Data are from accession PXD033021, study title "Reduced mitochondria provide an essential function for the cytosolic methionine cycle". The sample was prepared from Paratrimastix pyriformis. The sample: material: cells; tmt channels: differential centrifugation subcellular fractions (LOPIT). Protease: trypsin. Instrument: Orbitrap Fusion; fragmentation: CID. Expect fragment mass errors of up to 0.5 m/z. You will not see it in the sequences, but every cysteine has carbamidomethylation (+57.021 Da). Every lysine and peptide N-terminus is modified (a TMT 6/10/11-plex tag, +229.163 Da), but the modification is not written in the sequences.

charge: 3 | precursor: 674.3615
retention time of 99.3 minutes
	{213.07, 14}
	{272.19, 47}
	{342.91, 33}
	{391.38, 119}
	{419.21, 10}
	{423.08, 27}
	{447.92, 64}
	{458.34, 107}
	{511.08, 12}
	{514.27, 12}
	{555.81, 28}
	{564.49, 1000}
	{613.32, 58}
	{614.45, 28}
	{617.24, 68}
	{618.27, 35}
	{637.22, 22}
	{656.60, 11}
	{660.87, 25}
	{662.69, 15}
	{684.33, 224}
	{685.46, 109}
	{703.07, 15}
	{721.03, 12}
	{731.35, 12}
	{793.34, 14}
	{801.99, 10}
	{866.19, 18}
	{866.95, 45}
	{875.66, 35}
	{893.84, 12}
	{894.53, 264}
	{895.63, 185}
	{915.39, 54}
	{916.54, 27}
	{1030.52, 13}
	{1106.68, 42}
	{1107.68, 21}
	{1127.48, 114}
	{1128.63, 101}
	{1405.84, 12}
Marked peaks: [(272.19, "y2"), (419.21, "y3"), (617.24, "y5"), (731.35, "y6"), (915.39, "y8"), (458.34, "y8++"), (1127.48, "y10"), (564.49, "y10++"), (514.27, "b4"), (613.32, "b5"), (684.33, "b6"), (391.38, "b7++"), (894.53, "b8"), (447.92, "b8++"), (1106.68, "b10"), (875.66, "b16++"), (614.45, "b5 isotope"), (618.27, "y5 isotope"), (685.46, "b6 isotope"), (895.63, "b8 isotope"), (916.54, "y8 isotope"), (1107.68, "b10 isotope"), (1128.63, "y10 isotope")]
Call: LGGGVAPLPDPSNPTM[Oxidation]PR
Conf.: 99%
Not ruled out: none
PTMs: oxidation on M16
Monoisotopic mass: 2020.0615 Da
Error: +0.6 ppm
Intensity explained: 89%
Protein: dihydropyrimidine dehydrogenase (NADP(+)) (PAPYR_7651, A0ABQ8UI72)
Location: 492-509
Taxon: Paratrimastix pyriformis
Measured neutral mass: 2020.063 Da